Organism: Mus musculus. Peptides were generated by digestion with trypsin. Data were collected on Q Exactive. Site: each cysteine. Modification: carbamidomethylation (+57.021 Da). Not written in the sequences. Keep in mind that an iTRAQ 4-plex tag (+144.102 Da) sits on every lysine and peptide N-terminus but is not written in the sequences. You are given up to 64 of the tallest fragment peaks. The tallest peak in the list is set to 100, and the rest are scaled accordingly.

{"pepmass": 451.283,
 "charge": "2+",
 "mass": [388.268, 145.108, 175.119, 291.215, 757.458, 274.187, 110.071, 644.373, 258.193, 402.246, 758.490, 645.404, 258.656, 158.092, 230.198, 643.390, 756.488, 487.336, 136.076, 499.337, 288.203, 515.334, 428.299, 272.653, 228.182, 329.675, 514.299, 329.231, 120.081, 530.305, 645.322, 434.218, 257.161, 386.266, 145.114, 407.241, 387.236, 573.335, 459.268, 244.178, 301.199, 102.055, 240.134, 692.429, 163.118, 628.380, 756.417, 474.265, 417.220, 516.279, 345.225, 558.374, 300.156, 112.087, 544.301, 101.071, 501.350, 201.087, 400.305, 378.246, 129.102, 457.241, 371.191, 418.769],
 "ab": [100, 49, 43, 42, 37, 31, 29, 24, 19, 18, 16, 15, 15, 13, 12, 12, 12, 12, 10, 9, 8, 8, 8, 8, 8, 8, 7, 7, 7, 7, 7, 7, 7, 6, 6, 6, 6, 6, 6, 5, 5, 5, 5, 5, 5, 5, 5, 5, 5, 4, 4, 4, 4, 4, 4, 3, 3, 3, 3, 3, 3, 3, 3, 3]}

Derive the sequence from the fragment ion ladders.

Charge 2+ and m/z 451.283 put the neutral mass of the precursor at 900.551 Da.

y ladder (C-terminus first), start = water + proton (19.018):
y1 175.119: +156.101 = R
y2 274.187: +99.068 = V
y4 474.265: +200.078 = possibly A + E (order not shown)
y5 573.335: +99.070 = V
y6 644.373: +71.038 = A
Step from the final y ion to the whole peptide (MH+): 257.19 = L/I with the terminal +144.10

The b ladder begins at 1.007 (a proton) and is read from the N-terminus:
b1 258.193: +257.186 = L/I with the terminal +144.10
b2 329.231: +71.038 = A
b3 428.299: +99.068 = V
b4 499.337: +71.038 = A
b5 628.380: +129.043 = E
From the last b ion up to MH+ less water: 255.17 = possibly R + V (order not shown)

The matching sequence is LAVAEVR, which has a calculated mass of 900.551 Da. The masses do not tell L from I, so that choice is not read from the ladders.

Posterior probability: 99%
Assignments:
m/z 102.055: imm(E)
m/z 112.087: imm(R-NH3)
m/z 145.108: whole tag
m/z 158.092: y1-NH3
m/z 175.119: y1
m/z 230.198: a1
m/z 257.161: y2-NH3
m/z 258.193: b1
m/z 274.187: y2
m/z 300.156: VAE internal
m/z 329.231: b2
m/z 371.191: AVAE internal
m/z 400.305: a3
m/z 428.299: b3
m/z 457.241: y4-NH3
m/z 474.265: y4
m/z 499.337: b4
m/z 573.335: y5
m/z 628.380: b5
m/z 644.373: y6